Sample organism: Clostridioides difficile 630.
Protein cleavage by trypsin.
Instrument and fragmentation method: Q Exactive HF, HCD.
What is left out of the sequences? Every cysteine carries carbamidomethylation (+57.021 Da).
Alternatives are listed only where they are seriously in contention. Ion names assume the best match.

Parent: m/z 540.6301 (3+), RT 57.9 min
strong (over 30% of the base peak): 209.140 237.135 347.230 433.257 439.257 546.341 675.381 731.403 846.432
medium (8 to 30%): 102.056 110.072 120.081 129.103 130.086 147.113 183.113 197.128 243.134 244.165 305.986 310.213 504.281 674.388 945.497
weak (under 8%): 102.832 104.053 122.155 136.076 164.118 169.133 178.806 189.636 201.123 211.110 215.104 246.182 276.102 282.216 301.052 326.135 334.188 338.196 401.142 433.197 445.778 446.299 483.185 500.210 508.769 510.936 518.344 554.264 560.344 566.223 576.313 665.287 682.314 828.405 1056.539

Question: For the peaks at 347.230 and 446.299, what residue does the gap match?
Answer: The distance between the peaks is 99.069, which fits the residue mass of valine (V), 99.068.

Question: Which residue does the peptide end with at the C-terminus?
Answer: Lysine [K].

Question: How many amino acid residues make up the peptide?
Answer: 15 residues long.

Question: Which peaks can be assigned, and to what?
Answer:
| m/z | ion |
|---|---|
| 147.113 | y1 |
| 246.182 | y2 |
| 347.230 | y3 |
| 446.299 | y4 |
| 560.344 | y5 |
| 674.388 | y6 |
| 731.403 | y7 |
| 846.432 | y8 |
| 945.497 | y9 |
| 237.135 | b2 |
| 334.188 | b3 |
| 433.257 | b4 |
| 546.341 | b5 |
| 675.381 | b6 |
| 338.196 | b6^2 |
| 129.103 | y1-H2O |
| 130.086 | y1-NH3 |
| 1056.539 | y10-H2O |
| 209.140 | a2 |
| 518.344 | a5 |
| 169.133 | internal VP-CO |
| 183.113 | internal VT-H2O |
| 197.128 | internal VP |
| 201.123 | internal VT |
| 215.104 | internal VD |
| 243.134 | internal IE |
| 310.213 | internal PVI |
| 401.142 | internal DGNN |
| 439.257 | internal PVIE |
| 102.056 | imm. E |
| 110.072 | imm. H |

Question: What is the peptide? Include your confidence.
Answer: {"HVPVIEVDGNNVTVK": 0.99}